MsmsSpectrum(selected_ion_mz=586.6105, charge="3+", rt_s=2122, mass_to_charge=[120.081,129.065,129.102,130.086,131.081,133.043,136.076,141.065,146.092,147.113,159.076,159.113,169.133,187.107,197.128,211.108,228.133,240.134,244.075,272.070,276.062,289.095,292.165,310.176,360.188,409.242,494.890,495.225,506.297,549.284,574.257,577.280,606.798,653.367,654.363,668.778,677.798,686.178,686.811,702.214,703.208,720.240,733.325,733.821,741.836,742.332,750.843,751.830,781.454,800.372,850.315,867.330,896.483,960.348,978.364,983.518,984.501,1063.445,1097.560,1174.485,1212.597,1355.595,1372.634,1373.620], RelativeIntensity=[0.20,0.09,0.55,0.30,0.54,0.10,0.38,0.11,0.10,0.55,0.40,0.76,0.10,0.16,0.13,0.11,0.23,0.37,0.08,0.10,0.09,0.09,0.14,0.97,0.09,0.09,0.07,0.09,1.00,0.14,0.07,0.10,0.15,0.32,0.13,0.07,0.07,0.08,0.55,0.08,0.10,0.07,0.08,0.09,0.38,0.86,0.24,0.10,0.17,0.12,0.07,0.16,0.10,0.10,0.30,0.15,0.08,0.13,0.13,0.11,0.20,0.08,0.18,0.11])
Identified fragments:
y1: 147.113
y2: 310.176
y3: 409.242
y4: 506.297
y5: 653.367
y6: 781.454
y7: 896.483
y8: 983.518
y9: 1097.560
y9^2: 549.284
y10: 1212.597
y10^2: 606.798
y11^2: 686.811
y12^2: 750.843
y13^2: 800.372
b2: 159.076
y1-18: 129.102
y1-17: 130.086
y2-18: 292.165
y11-17: 1355.595
y12-18^2: 741.836
y12-17^2: 742.332
b2-18: 141.065
b3-18: 240.134
a2: 131.081
int. SV-28: 159.113
int. PV-28: 169.133
int. SV: 187.107
int. PV: 197.128
int. VQ: 228.133
int. C[Carbamidomethyl]D: 276.062
int. QC[Carbamidomethyl]: 289.095
int. PVY: 360.188
imm(F): 120.081
imm(C(cam)): 133.043
imm(Y): 136.076
Ranked matches:
#1 ASVQC[Carbamidomethyl]DNSDKFPVYK (confident, 99%)
PTMs: carbamidomethylation on C5; Chemical formula: C76H116N20O26S; Backbone bonds with an ion: 13 of 14; Source protein: Platelet glycoprotein Ib alpha chain (GP1BA, P07359); Position in protein: 260-274; Protein's organism: Homo sapiens; Order not fixed by the main ion series: A1-S2

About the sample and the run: organism=Homo sapiens. The study compares the secreted proteome of human bone marrow mesenchymal stromal cells with that of leukocyte- and platelet-rich fibrin, an established growth-factor therapy, in the context of wound healing and regeneration. Conditioned media from three donors per group were analysed by label-free quantitative proteomics, with an additional pooled sample per group. Sample conditions: material: L-PRF conditioned medium; extract: conditioned medium, 3 kDa ultrafiltration. The peptides come from proteins digested with trypsin. Acquisition: HCD on LTQ Orbitrap Elite.